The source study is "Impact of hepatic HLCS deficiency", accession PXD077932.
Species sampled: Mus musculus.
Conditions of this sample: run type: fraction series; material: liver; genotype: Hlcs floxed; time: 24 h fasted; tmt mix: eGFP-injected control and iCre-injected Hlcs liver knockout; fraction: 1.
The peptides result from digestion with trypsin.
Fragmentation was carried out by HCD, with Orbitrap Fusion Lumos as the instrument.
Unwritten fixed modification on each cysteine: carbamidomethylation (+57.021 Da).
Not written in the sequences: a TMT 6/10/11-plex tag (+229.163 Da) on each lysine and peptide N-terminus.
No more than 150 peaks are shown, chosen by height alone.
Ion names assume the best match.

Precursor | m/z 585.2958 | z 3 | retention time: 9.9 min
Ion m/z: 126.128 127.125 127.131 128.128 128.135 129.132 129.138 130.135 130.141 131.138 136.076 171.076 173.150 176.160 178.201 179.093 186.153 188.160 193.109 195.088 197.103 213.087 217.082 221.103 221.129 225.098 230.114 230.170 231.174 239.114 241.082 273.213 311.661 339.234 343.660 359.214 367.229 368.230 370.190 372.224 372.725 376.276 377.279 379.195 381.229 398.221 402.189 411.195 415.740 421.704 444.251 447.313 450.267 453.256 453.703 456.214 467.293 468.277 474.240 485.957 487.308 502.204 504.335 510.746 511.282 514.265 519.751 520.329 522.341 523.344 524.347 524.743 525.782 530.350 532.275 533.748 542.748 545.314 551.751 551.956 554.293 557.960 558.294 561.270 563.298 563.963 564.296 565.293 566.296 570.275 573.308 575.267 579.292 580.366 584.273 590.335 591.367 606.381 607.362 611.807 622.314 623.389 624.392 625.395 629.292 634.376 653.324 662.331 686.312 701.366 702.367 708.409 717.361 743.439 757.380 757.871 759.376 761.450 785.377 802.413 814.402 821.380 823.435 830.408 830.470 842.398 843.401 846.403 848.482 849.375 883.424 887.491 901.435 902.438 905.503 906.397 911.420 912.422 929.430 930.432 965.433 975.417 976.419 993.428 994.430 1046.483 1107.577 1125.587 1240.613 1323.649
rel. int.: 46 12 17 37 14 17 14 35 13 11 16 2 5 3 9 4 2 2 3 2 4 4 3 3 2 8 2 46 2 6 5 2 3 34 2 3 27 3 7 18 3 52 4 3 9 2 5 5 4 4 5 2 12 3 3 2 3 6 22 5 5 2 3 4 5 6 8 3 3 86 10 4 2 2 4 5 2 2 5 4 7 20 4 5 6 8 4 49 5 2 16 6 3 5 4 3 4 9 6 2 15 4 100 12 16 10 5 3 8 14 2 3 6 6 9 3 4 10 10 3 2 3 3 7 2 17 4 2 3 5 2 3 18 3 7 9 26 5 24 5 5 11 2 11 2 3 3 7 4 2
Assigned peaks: tag reporter (126.13), tag reporter (127.13), tag reporter (127.13), tag reporter (128.13), tag reporter (128.14), tag reporter (129.13), tag reporter (129.14), tag reporter (130.14), tag reporter (130.14), tag reporter (131.14), imm(Y) (136.08), int. SH-CO (197.10), int. HT-H2O (221.10), int. SH (225.10), cleaved tag (230.17), cleaved tag iso1 (231.17), int. HT (239.11), a1 (339.23), b4++ (343.66), b1 (367.23), b1 iso1 (368.23), y4-H2O++ (372.22), y4-H2O++ iso1 (372.73), y1 (376.28), y1 iso1 (377.28), y4++ (381.23), y5-H2O++ (415.74), y6-H2O++ (444.25), b2-CH4SO (450.27), y6++ (453.26), b6++ (453.70), b2 (514.27), y2 (523.34), y2 iso1 (524.35), y7-H2O++ (525.78), y8-H2O++ (554.29), y8++ (563.30), parent-CH4SO+++ (563.96), parent-CH4SO+++ iso1 (564.30), b3-CH4SO (565.29), b3-CH4SO iso1 (566.30), parent-H2O+++ (579.29), y3-H2O (606.38), y3-NH3 (607.36), y9-H2O++ (611.81), b4-CH4SO (622.31), y3 (624.39), y3 iso1 (625.40), b3 (629.29), b4 (686.31), y4-H2O (743.44), y4 (761.45), b5-CH4SO (785.38), a5 (821.38), y5-H2O (830.47), b6-CH4SO (842.40), b6-CH4SO iso1 (843.40), y5 (848.48), b5 (849.38), y6-H2O (887.49), y6 (905.50), b6 (906.40), b7-CH4SO (929.43), b7-CH4SO iso1 (930.43), a7 (965.43), b7-H2O (975.42), b7-H2O iso1 (976.42), b7 (993.43), b7 iso1 (994.43), y8-H2O (1107.58), y8 (1125.59), y9 (1240.61), y10-CH4SO (1323.65)
Proposed peptide: HM[Oxidation]N[Deamidated]GYGSHTFK
Reliability: very high, 99%
Other candidates: none
Formula: C72[13C]8H118N18[15N]2O22S | Calculated monoisotopic mass: 1752.8659 Da | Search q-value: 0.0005 | Measured neutral mass: 1752.866 Da